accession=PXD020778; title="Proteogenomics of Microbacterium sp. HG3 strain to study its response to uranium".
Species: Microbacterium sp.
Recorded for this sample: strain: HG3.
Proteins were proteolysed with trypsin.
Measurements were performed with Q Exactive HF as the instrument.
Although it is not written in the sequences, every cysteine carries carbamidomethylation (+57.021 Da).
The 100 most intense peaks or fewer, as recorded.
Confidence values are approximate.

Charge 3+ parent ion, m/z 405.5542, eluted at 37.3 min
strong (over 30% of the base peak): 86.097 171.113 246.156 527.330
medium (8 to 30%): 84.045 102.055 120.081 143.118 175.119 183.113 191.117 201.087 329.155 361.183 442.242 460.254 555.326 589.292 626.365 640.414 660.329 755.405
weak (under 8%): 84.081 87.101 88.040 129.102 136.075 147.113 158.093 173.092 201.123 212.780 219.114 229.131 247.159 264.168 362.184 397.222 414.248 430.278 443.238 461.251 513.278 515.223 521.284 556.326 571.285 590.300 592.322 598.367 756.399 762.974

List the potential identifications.
GRDILAEVDAR
Estimated confidence: confident, 99%

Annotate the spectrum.
y1 at 175.119, y2 at 246.156, y3 at 361.183, y4 at 460.254, y5 at 589.292, y6 at 660.329, b3 at 329.155, b4 at 442.242, b5 at 555.326, b6 at 626.365, b7 at 755.405, y1-NH3 at 158.093, y2-NH3 at 229.131, y5-H2O at 571.285, y7-NH3 at 756.399, a4 at 414.248, a5 at 527.330, a6 at 598.367, AE-CO internal at 173.092, AE internal at 201.087, Imm-E-H2O at 84.045, Imm-L/I at 86.097, Imm-D at 88.040, Imm-E at 102.055, Imm-L/I 13C at 87.101, y2 13C at 247.159, y3 13C at 362.184, b5 13C at 556.326, y5 13C at 590.300

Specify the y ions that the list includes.
y1, y2, y3, y4, y5 and y6.

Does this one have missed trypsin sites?
1 left uncut: after R2.

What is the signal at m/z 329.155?
At m/z 329.155 the ion is b3, which denotes the first 3 residues (GRD), charge 1+.